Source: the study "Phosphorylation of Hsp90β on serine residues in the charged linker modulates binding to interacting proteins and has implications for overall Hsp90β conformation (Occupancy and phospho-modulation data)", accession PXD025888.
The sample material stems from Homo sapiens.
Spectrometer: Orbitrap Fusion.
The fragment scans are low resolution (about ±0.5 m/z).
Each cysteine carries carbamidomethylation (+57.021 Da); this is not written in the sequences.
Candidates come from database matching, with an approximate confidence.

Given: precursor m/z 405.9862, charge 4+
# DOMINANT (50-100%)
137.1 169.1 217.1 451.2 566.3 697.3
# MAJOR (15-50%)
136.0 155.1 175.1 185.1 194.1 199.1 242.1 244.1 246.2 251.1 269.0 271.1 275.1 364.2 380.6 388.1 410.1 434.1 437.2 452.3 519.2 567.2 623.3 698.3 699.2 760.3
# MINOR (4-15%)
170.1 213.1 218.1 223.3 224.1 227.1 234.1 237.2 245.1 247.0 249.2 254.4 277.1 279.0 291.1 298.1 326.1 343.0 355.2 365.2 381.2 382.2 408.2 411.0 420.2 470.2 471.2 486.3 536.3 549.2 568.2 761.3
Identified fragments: 155.1 is y1, 242.1 is y2, 355.2 is y3, 486.3 is y4, 623.3 is y5, 760.3 is y6, 194.1 is b2, 536.3 is b5, 137.1 is y1-H2O, 224.1 is y2-H2O, 291.1 is b3-H2O, 420.2 is b4-NH3, 519.2 is b5-NH3, 437.2 is b4 or y7^2, 761.3 is y6 isotope
Best hit: GK[+8.0142]DQVVILHHMLSK[+8.0142] [99%]
Formula: C59[13C]12H121N17[15N]4O19S
Precursor mass error: +0.3 ppm
Intensity explained: 21%
Bonds covered: 8 of 13
Protein: RNA cytidine acetyltransferase (NAT10, Q9H0A0)
Protein's organism: Homo sapiens
Measured neutral mass: 1619.916 Da
Order taken from the database: G1-K2, D3-V5, V6-L8